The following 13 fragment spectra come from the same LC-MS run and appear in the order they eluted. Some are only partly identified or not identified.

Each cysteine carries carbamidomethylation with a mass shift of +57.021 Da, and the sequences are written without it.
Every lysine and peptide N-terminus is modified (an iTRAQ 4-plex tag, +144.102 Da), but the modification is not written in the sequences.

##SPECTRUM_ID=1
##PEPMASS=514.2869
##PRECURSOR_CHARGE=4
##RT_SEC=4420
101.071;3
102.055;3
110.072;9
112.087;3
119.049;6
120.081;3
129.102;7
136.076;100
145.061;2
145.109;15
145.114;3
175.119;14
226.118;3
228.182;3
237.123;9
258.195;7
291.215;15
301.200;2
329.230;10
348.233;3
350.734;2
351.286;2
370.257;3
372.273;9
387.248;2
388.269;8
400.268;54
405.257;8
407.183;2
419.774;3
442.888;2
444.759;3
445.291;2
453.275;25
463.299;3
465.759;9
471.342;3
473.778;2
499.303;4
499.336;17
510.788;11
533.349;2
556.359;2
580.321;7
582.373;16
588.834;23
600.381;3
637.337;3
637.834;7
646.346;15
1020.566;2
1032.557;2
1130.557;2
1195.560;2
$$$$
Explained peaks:
291.215 y1
405.257 y2
453.275 y5^2
1020.566 y6
510.788 y6^2
588.834 y8^2
646.346 y9^2
258.195 b1
329.230 b2
400.268 b3
499.336 b4
600.381 b5
387.248 y2-H2O
444.759 y5-NH3^2
580.321 y8-NH3^2
637.337 y9-H2O^2
637.834 y9-NH3^2
582.373 b5-H2O
372.273 a3
471.342 a4
136.076 Imm-Y
145.109 intact tag
Peptide: LAAVTYN(+0.98)GVDNNKNK
Certainty: strong

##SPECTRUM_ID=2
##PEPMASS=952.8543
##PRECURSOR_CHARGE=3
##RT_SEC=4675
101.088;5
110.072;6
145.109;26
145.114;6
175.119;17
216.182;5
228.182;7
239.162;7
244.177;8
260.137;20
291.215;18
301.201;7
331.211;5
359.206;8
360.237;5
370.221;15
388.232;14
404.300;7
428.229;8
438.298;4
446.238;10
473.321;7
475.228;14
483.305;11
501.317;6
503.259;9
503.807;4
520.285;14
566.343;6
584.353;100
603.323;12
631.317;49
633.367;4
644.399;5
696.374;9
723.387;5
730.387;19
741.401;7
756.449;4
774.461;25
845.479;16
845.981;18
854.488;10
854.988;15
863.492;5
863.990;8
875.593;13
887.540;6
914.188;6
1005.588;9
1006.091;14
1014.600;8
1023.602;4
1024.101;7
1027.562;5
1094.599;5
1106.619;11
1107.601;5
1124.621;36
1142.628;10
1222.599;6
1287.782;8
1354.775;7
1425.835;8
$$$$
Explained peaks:
291.215 y1
404.300 y2
875.593 y5
438.298 y5^2
1287.782 y9
644.399 y9^2
260.137 b1
359.206 b2
446.238 b3
503.259 b4
631.317 b5
730.387 b6
1014.600 y16-H3PO4^2
428.229 b3-H2O
331.211 a2
603.323 a5
145.109 intact tag
Peptide: DVSGQVPSAGKSS(+79.97)PTVDKAQLK as its M+1 isotope
Certainty: weak
Alternative assignments: DVSGQVPS(+79.97)AGKSSPTVDKAQLK as its M+1 isotope, very weak; DVSGQVPSAGKS(+79.97)SPTVDKAQLK as its M+1 isotope, very weak
The fragments leave the site open.

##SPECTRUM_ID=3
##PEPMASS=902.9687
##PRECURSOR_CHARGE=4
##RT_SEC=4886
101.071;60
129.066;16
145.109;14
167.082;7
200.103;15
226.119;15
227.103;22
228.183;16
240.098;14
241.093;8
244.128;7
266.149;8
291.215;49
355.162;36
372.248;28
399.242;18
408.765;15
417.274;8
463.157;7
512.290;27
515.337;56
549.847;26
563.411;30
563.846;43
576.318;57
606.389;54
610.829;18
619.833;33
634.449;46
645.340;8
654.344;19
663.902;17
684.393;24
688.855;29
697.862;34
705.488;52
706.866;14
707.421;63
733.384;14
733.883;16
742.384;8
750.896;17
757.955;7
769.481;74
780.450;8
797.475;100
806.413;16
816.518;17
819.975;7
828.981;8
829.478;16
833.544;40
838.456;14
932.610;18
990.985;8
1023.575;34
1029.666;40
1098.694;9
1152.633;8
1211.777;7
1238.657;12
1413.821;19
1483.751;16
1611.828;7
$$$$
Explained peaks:
291.215 y1
563.411 y2
634.449 y3
705.488 y4
833.544 y5
417.274 y5^2
932.610 y6
1029.666 y7
515.337 y7^2
372.248 b2
684.393 b5
797.475 b6
399.242 b6^2
1023.575 b8
512.290 b8^2
576.318 b9^2
1238.657 b10
619.833 b10^2
706.866 b12^2
1483.751 b13
742.384 b13^2
1611.828 b14
806.413 b14^2
816.518 y5-NH3
408.765 y5-NH3^2
1098.694 y8-H3PO4
549.847 y8-H3PO4^2
1211.777 y9-H3PO4
606.389 y9-H3PO4^2
663.902 y10-H3PO4^2
1413.821 y11-H3PO4
707.421 y11-H3PO4^2
828.981 y14-H3PO4^2
780.450 b6-NH3
610.829 b10-H2O^2
654.344 b11-H2O^2
697.862 b12-H2O^2
733.384 b13-H2O^2
990.985 b18-NH3^2
769.481 a6
200.103 int. AQ
226.119 int. GSV-H2O
227.103 int. PE
244.128 int. GSV
355.162 int. PEQ
101.071 Imm-Q
145.109 intact tag
733.883 b13-H2O^2 M+1
829.478 y14-H3PO4^2 M+1
Peptide: ARPSQLPEQSSSAQQNGSVSDIS(+79.97)PVQAAKK as its M+1 isotope
Certainty: very strong

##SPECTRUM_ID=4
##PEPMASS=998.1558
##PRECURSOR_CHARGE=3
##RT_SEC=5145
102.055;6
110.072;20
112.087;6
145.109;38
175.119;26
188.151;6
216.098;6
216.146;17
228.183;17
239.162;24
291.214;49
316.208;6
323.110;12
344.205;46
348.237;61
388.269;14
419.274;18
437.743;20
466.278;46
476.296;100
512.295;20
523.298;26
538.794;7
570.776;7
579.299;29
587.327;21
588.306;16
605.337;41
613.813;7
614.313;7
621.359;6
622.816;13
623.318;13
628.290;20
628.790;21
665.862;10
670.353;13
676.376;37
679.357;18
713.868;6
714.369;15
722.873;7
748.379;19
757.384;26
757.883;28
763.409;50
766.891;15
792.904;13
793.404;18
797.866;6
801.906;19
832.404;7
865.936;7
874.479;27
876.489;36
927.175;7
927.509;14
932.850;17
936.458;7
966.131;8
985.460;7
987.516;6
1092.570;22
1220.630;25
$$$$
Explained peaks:
291.214 y1
348.237 y2
419.274 y3
476.296 y4
605.337 y5
676.376 y6
763.409 y7
876.489 y8
1092.570 y10
1220.630 y12
216.146 b1
344.205 b2
512.295 b4
570.776 b9^2
628.290 b10^2
587.327 y5-H2O
588.306 y5-NH3
987.516 y9-H2O
874.479 b7-H3PO4
437.743 b7-H3PO4^2
579.299 b10-H3PO4^2
622.816 b11-H3PO4^2
679.357 b12-H3PO4^2
722.873 b13-H3PO4^2
801.906 b15-H3PO4^2
865.936 b17-H3PO4^2
188.151 a1
316.208 a2
216.098 int. GAS
102.055 Imm-E
110.072 Imm-H
112.087 Imm-R-NH3
145.109 intact tag
623.318 b11-H3PO4^2 M+1
628.790 b10^2 M+1
Peptide: AQPAHRS(+79.97)PADSLSSAAGASELSAEGAGK as its M+1 isotope
Certainty: very strong

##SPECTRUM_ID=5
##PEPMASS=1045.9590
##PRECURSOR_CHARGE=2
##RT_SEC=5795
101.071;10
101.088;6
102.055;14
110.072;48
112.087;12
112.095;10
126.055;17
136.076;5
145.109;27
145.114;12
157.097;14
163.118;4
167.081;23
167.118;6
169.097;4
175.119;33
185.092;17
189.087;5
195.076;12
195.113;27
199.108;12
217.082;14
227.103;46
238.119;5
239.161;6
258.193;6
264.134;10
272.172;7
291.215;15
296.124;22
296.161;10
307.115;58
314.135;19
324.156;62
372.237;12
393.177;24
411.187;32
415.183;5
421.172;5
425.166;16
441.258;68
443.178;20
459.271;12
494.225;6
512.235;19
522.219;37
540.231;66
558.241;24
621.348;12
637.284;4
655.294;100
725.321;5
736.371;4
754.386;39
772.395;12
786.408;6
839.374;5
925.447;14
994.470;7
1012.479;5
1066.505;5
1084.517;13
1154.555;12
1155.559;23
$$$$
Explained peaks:
558.241 y5
655.294 y6
839.374 y8
258.193 b1
372.237 b3
459.271 b4
227.103 y2-H2O
314.135 y3-H2O
443.178 y4-H2O
540.231 y5-H2O
637.284 y6-H2O
441.258 b4-H2O
754.386 b7-H3PO4
925.447 b9-H3PO4
1012.479 b10-H3PO4
1154.555 b12-H3PO4
324.156 int. PPE
411.187 int. SPPE
102.055 Imm-E
145.109 intact tag
Peptide: LGGSPT(+79.97)N(+0.98)GNSAAPSPPESEP
Certainty: strong

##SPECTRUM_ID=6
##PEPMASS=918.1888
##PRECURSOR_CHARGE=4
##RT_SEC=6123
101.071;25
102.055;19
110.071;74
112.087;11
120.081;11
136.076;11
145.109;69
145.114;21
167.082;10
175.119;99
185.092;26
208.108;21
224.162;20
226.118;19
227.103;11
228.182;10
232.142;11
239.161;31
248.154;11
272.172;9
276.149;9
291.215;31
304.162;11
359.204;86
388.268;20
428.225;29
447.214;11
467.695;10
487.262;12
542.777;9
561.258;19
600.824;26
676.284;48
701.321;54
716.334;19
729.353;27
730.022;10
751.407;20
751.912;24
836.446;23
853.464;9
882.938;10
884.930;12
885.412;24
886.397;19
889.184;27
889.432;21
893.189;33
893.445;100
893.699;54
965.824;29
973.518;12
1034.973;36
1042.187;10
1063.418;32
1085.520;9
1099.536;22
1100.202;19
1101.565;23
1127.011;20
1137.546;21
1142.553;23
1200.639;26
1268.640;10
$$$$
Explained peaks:
175.119 y1
359.204 y3
893.445 y15^2
276.149 b1
447.214 b3
561.258 b4
676.284 b5
1063.418 b9
885.412 b15^2
1034.973 b18^2
1085.520 b19^2
428.225 y4-H3PO4
701.321 y7-H3PO4
973.518 y8-H3PO4
487.262 y8-H3PO4^2
1101.565 y9-H3PO4
1200.639 y10-H3PO4
600.824 y10-H3PO4^2
751.407 y13-H3PO4^2
884.930 y15-NH3^2
1127.011 b20-H2O^2
248.154 a1
893.189 precursor-H3PO4^4
167.082 int. PS-H2O
185.092 int. PS
227.103 int. PE
101.071 Imm-Q
102.055 Imm-E
112.087 Imm-R-NH3
145.109 intact tag
751.912 y13-H3PO4^2 M+1
Peptide: MGNNDSNGELPRPENLADTTVVQKGSES(+79.97)PSR as its M+2 isotope
Certainty: strong

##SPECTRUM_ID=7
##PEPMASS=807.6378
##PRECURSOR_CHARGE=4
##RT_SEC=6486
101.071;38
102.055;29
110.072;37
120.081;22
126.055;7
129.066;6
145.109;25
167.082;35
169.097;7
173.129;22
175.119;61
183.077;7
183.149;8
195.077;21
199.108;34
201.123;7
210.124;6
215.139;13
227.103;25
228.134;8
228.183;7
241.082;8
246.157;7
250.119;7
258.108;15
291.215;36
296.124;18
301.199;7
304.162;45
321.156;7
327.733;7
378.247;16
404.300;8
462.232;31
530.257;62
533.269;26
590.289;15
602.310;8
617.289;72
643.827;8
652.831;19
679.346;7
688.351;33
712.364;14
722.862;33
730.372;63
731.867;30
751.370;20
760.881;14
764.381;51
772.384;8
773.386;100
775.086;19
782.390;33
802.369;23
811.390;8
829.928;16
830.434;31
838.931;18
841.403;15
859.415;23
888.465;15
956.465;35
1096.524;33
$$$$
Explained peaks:
175.119 y1
304.162 y2
530.257 y4
617.289 y5
730.372 y6
859.415 y7
956.465 y8
246.157 b1
462.232 b3
533.269 b4
590.289 b5
802.369 b7
602.310 b9^2
652.831 b10^2
688.351 b11^2
731.867 b12^2
782.390 b13^2
838.931 b14^2
888.465 b15^2
712.364 y6-H2O
841.403 y7-H2O
1096.524 y10-H3PO4
643.827 b10-H2O^2
679.346 b11-H2O^2
722.862 b12-H2O^2
773.386 b13-H2O^2
829.928 b14-H2O^2
129.066 int. AG
173.129 int. LS-CO
199.108 int. PE-CO
201.123 int. LS
215.139 int. TL
227.103 int. PE
228.134 int. VQ
258.108 int. QE
101.071 Imm-Q
102.055 Imm-E
145.109 intact tag
830.434 b14-H2O^2 M+1
Peptide: TSEAGPDKETASTLVQEAS(+79.97)PELSPEER as its M+1 isotope
Certainty: very strong

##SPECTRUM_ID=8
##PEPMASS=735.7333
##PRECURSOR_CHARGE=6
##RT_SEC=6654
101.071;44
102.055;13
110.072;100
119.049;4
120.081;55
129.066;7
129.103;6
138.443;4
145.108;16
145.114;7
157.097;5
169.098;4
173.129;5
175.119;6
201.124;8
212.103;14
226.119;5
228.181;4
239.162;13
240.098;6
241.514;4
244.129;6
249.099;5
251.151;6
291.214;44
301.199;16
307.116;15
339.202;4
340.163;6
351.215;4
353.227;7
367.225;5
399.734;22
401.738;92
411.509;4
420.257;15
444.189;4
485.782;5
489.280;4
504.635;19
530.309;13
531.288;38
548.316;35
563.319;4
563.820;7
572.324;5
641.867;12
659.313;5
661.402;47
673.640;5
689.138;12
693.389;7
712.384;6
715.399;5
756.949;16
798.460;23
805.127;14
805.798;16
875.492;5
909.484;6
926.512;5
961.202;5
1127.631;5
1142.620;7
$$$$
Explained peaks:
291.214 y1
420.257 y2
548.316 y3
661.402 y4
798.460 y5
399.734 y5^2
926.512 y6
563.820 y8^2
641.867 y10^2
715.399 y11^2
367.225 b4^2
530.309 y3-H2O
531.288 y3-NH3
909.484 y6-NH3
401.738 b5-H3PO4^2
485.782 b7-H3PO4^2
129.103 int. GV-CO
157.097 int. GV
169.098 int. PA
173.129 int. SL-CO
201.124 int. SL
212.103 int. PN
226.119 int. ATA-H2O
244.129 int. ATA
251.151 int. HL
340.163 int. PNQ
351.215 int. PPR
101.071 Imm-Q
102.055 Imm-E
110.072 Imm-H
120.081 Imm-F
145.108 intact tag
Peptide: STQKS(+79.97)PATAPKPM(+15.99)PPRPPLPNQQFGVSLQHLQEK as its M+2 isotope
Certainty: moderate
Alternative assignments: STQKS(+79.97)PATAPKPM(+15.99)PPRPPLPN(+0.98)QQFGVSLQHLQEK as its M+1 isotope, very weak
Deamidation and a 13C precursor both add about 1 Da.

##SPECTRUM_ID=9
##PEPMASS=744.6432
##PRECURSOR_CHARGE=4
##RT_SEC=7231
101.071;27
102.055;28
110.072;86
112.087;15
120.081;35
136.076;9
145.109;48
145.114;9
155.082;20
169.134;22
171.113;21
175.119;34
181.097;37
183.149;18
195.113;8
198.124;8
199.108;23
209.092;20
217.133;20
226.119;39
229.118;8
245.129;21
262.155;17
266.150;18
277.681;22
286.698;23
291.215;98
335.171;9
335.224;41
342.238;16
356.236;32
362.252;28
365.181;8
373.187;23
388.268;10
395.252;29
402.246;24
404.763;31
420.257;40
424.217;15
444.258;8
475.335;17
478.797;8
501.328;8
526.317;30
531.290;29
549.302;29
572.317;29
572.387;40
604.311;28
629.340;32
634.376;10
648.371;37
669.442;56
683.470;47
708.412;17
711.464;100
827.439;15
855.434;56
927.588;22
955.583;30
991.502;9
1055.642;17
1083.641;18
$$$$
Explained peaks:
291.215 y1
420.257 y2
549.302 y3
648.371 y4
501.328 b3
711.464 b5
356.236 b5^2
404.763 b6^2
955.583 b7
1083.641 b8
402.246 y2-H2O
531.290 y3-H2O
266.150 y3-H2O^2
683.470 a5
927.588 a7
373.187 int. PFQ
101.071 Imm-Q
102.055 Imm-E
110.072 Imm-H
112.087 Imm-R-NH3
120.081 Imm-F
145.109 intact tag
Peptide: RVTPLPFQPQASS(+79.97)HETLNVVEEK as its M+1 isotope
Certainty: very weak
Alternative assignments: RVTPLPFQPQAS(+79.97)SHETLNVVEEK as its M+1 isotope, very weak; RVTPLPFQPQASSHET(+79.97)LNVVEEK as its M+1 isotope, very weak
The fragments leave the site open.

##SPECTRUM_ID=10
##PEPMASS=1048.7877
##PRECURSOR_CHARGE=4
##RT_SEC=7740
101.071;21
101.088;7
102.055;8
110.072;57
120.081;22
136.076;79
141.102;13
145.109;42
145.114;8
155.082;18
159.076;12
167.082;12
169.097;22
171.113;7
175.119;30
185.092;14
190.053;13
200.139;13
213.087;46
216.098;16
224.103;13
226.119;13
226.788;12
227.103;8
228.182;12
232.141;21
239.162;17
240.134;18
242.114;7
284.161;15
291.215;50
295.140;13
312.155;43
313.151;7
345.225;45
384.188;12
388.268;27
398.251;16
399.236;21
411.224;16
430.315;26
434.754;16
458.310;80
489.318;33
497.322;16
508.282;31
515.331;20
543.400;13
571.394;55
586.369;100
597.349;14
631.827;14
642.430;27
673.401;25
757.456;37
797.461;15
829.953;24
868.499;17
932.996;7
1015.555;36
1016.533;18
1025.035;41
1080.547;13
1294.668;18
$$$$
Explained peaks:
291.215 y1
489.318 y3
586.369 y4
673.401 y5
829.953 y13^2
232.141 b1
345.225 b2
458.310 b3
571.394 b4
642.430 b5
757.456 b6
1015.555 b9
932.996 y15-H3PO4^2
1025.035 y17-H3PO4^2
430.315 a3
543.400 a4
167.082 int. PS-H2O
185.092 int. PS
213.087 int. PD
216.098 int. TN
226.119 int. QP
295.140 int. QPS-H2O
312.155 int. PDV
313.151 int. QPS
411.224 int. PDVV
101.071 Imm-Q
102.055 Imm-E
110.072 Imm-H
136.076 Imm-Y
145.109 intact tag
Peptide: SLLLADSNGYTNLPDVVQPSHS(+79.97)PTENSKGQSPPTK as its M+1 isotope
Certainty: moderate
Alternative assignments: SLLLADSNGYTNLPDVVQPS(+79.97)HSPTENSKGQSPPTK as its M+1 isotope, very weak
The fragments leave the site open.

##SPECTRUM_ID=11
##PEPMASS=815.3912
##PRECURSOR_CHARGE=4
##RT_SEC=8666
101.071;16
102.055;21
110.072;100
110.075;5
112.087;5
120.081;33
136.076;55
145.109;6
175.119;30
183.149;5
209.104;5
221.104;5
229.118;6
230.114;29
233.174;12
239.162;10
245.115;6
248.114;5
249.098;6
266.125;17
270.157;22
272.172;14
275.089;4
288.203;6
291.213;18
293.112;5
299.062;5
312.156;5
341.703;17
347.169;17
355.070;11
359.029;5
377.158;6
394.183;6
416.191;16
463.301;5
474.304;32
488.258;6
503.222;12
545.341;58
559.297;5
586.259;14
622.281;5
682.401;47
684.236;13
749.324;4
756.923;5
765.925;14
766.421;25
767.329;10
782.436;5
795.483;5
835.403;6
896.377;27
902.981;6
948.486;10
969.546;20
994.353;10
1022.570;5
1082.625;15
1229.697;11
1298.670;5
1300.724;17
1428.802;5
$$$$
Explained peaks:
175.119 y1
288.203 y2
474.304 y4
545.341 y5
682.401 y6
341.703 y6^2
795.483 y7
969.546 y9
1082.625 y10
1229.697 y11
1300.724 y12
1428.802 y13
347.169 b2
994.353 b7
902.981 y16-NH3^2
416.191 b3-H3PO4
503.222 b4-H3PO4
684.236 b5-H2O
767.329 b6-H3PO4
896.377 b7-H3PO4
209.104 int. HA
229.118 int. LD
266.125 int. QH
293.112 int. YE
394.183 int. QQH
101.071 Imm-Q
102.055 Imm-E
110.072 Imm-H
112.087 Imm-R-NH3
120.081 Imm-F
136.076 Imm-Y
145.109 intact tag
Peptide: SDS(+79.97)STYELDTIQQHQAFLSSLHASVLR as its M+1 isotope
Certainty: strong
Alternative assignments: SDSS(+79.97)TYELDTIQQHQAFLSSLHASVLR as its M+1 isotope, very weak
The fragments leave the site open.

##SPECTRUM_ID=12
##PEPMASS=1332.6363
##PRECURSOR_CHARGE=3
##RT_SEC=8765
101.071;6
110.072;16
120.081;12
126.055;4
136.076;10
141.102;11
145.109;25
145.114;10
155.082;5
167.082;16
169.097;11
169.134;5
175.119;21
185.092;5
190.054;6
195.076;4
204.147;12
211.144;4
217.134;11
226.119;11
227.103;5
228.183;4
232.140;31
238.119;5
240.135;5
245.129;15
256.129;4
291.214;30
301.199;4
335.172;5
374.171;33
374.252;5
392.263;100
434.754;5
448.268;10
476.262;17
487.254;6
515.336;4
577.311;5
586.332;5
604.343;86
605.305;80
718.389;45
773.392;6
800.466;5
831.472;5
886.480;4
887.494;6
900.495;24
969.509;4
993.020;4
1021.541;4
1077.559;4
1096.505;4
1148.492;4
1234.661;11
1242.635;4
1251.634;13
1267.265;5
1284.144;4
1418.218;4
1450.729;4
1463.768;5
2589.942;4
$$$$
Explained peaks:
291.214 y1
392.263 y2
604.343 y4
800.466 y6
1096.505 y8
232.140 b1
476.262 b3
605.305 b4
718.389 b5
831.472 b6
374.252 y2-H2O
586.332 y4-H2O
900.495 b7-H3PO4
204.147 a1
301.199 a2
448.268 a3
577.311 a4
141.102 int. PA-CO
155.082 int. PG
167.082 int. SP-H2O
169.097 int. PA
185.092 int. SP
217.134 int. PF-CO
226.119 int. APG
227.103 int. PE
238.119 int. PAS-H2O
245.129 int. PF
256.129 int. PAS
374.171 int. PFE
487.254 int. PFEI
101.071 Imm-Q
120.081 Imm-F
145.109 intact tag
Peptide: SPFEIIS(+79.97)PPASPPEM(+15.99)TGQRVPSAPGQES(+79.97)PVPDTK as its M+1 isotope
Certainty: very weak
Alternative assignments: SPFEIIS(+79.97)PPAS(+79.97)PPEM(+15.99)TGQRVPSAPGQESPVPDTK as its M+1 isotope, very weak; SPFEIIS(+79.97)PPASPPEM(+15.99)TGQRVPS(+79.97)APGQESPVPDTK as its M+1 isotope, very weak
The fragments leave the site open.

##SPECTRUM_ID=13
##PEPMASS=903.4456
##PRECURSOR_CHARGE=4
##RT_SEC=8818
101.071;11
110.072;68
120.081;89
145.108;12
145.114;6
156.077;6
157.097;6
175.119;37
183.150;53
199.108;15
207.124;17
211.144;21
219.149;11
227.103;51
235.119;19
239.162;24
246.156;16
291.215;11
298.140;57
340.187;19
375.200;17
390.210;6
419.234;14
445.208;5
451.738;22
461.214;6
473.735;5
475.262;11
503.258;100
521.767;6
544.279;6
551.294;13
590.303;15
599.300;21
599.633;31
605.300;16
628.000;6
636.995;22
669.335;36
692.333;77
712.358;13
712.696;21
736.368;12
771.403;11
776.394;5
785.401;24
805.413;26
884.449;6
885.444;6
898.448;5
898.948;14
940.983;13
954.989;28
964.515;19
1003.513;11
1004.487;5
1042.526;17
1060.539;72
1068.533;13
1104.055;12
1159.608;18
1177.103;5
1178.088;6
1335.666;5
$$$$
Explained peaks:
175.119 y1
390.210 y3
605.300 y5
692.333 y6
805.413 y7
451.738 y8^2
1003.513 y9
1060.539 y10
1159.608 y11
246.156 b1
375.200 b2
503.258 b3
885.444 y8-NH3
1042.526 y10-H2O
521.767 y10-H2O^2
669.335 b5-H3PO4
964.515 b8-H3PO4
551.294 b9-H3PO4^2
785.401 b13-H3PO4^2
898.448 b15-H3PO4^2
954.989 b16-H3PO4^2
475.262 a3
157.097 int. VG
183.150 int. LP-CO
199.108 int. TP
207.124 int. PH-CO
211.144 int. LP
227.103 int. PE
235.119 int. PH
298.140 int. PEA
340.187 int. PEL
445.208 int. PEAF
461.214 int. PHPE
544.279 int. PEAFV
101.071 Imm-Q
110.072 Imm-H
120.081 Imm-F
145.108 intact tag
898.948 b15-H3PO4^2 M+1
Peptide: TEQPS(+79.97)PVVHSFPHPELPEAFVGTPISNTSQR as its M+1 isotope
Certainty: very strong

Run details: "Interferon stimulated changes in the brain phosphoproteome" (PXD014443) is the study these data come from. Species: Mus musculus. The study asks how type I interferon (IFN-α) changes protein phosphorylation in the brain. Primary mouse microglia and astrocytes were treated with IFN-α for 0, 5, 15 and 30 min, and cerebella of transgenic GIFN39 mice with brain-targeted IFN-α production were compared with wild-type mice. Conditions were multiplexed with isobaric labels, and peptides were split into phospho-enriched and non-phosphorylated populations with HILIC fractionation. Conditions of this sample: material: primary astrocytes; extract: singly phosphorylated peptides; fraction: 2. The enzyme used for digestion was trypsin. Instrument of acquisition: Q Exactive.